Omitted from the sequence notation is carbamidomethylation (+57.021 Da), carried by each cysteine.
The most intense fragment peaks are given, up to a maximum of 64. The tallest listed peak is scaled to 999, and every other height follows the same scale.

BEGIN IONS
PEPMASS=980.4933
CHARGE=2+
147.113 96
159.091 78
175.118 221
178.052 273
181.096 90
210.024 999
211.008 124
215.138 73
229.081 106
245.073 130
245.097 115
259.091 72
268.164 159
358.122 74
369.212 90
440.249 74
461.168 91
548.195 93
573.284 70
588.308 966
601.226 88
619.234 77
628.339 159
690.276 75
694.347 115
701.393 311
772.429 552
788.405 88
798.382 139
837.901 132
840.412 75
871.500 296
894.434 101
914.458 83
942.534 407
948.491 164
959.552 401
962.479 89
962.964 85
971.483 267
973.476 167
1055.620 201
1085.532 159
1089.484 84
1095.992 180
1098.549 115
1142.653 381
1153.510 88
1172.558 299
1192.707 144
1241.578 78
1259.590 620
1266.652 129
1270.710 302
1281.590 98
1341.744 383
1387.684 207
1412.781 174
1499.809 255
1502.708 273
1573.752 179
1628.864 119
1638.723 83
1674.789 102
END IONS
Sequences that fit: {"M(+15.99)PSESAAQSLAVALPSQTR": "99%"}
Modified residues: oxidation on M1
Monoisotopic mass: 1958.9731 Da
Mass error: -0.6 ppm
From protein: Pleiotropic regulator 1 (Plrg1, Q922V4)
Location: 117-135
Measured neutral mass: 1958.972 Da
Order taken from the database: M1-P2, P15-T18
Assignments:
175.118 → y1
588.308 → y5
701.393 → y6
772.429 → y7
871.500 → y8
942.534 → y9
1055.620 → y10
1142.653 → y11
1270.710 → y12
1341.744 → y13
1412.781 → y14
1499.809 → y15
1628.864 → y16
245.097 → b2
461.168 → b4
548.195 → b5
619.234 → b6
690.276 → b7
1089.484 → b11
1259.590 → b13
181.096 → b2-CH4SO
601.226 → b6-H2O
1241.578 → b13-H2O
948.491 → parent-CH4SO²⁺
971.483 → parent-H2O²⁺
369.212 → internal ALPS

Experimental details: Sample from Mus musculus. Conditions of this sample: strain: E14TG2a embryonic stem cells; material: nuclear extract; genotype: control (no tagged E2F6); treatment: anti-HA immunoprecipitation. Analysis was carried out on Q Exactive Plus.